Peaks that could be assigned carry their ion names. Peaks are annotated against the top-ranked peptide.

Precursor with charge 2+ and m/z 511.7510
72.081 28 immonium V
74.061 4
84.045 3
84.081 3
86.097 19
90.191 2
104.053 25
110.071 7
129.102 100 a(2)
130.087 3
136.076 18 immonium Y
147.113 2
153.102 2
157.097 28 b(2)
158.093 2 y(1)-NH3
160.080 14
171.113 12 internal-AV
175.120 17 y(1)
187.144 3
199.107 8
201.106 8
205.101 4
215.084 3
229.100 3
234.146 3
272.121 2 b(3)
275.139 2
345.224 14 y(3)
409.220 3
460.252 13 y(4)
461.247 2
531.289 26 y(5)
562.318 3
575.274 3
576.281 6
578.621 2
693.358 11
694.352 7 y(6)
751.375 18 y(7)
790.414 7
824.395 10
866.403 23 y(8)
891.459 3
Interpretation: GVDGYADAVR (very high, 99%)
Modified residues: none
Molecular formula: C43H67N13O16
Precursor error: +4.5 ppm
Explained intensity: 65%
Bonds covered: 7 of 9
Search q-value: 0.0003
From protein: Type II 3-dehydroquinate dehydratase (aroQ, A0ACD4BAY3)

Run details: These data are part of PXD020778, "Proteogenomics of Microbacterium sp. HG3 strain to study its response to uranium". The origin of the sample is Microbacterium sp. The sample: strain: HG3. Protease used: trypsin. Data acquired on Q Exactive HF.